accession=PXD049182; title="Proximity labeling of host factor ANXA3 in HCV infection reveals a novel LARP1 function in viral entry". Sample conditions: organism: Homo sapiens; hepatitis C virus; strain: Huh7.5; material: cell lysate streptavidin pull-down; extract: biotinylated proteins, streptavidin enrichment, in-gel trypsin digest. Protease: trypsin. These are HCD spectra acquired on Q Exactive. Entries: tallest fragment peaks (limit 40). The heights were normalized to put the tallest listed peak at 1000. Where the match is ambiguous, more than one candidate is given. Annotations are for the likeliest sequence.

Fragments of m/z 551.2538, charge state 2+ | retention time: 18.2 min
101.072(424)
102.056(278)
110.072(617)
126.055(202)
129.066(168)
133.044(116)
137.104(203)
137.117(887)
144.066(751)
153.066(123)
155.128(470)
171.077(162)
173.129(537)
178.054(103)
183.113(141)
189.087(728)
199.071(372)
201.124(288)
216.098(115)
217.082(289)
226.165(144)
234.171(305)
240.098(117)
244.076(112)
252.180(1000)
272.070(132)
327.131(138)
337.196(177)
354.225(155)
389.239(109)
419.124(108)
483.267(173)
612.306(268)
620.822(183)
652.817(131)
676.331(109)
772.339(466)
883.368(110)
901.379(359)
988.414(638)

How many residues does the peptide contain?
Peptide length = 9 residues.

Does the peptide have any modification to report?
Yes (carbamidomethylation on C4 and a heavy SILAC label on K9).

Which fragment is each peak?
137.117: y1-H2O, 988.414: y8, 173.129: a2, 155.128: y1, 772.339: y6, 101.072: Imm-Q, 901.379: y7, 201.124: b2, 102.056: Imm-E, 612.306: y5, 337.196: y3-NH3, 483.267: y4, 354.225: y3, 226.165: y2, 183.113: b2-H2O, 133.044: Imm-C(cam), 883.368: y7-H2O, 419.124: EC(+57.02)E internal

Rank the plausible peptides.
LSEC(+57.02)EEQAK(+8.01) [near certain]

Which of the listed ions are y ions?
y1, y2, y3, y4, y5, y6, y7 and y8.

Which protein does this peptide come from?
Staphylococcal nuclease domain-containing protein 1 (SND1, Q7KZF4, Homo sapiens), residues 149 to 157.